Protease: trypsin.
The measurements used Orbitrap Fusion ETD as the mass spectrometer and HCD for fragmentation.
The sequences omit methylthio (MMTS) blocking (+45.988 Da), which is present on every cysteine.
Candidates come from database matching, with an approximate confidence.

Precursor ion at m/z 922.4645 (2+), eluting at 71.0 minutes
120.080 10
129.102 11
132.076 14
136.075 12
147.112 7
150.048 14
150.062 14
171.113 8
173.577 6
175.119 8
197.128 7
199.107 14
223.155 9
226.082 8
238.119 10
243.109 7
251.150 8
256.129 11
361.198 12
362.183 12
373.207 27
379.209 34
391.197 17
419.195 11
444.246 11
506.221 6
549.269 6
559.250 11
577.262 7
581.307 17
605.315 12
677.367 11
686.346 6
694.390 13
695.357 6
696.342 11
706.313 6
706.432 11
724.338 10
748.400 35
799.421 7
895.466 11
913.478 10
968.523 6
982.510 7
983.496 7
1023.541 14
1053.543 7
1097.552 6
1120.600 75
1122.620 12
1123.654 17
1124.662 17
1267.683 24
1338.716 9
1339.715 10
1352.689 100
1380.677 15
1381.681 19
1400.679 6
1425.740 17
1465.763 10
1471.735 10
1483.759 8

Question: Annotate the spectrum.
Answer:
147.112: y1
373.207: y3
444.246: y4
581.307: y5
694.390: y6
1023.541: y9
1120.600: y10
1267.683: y11
1338.716: y12
1425.740: y13
199.107: b2
256.129: b3
419.195: b4
506.221: b5
577.262: b6
724.338: b7
1400.679: b13
1471.735: b14
129.102: y1-H2O
677.367: y6-NH3
238.119: b3-H2O
559.250: b6-H2O
706.313: b7-H2O
171.113: a2
391.197: a4
549.269: a6
223.155: internal LH-CO
251.150: internal LH
120.080: imm F
136.075: imm Y
1339.715: y12 isotope

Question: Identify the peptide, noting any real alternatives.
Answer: PTGYSAFPSEILHAPEK
Est. probability: 0.99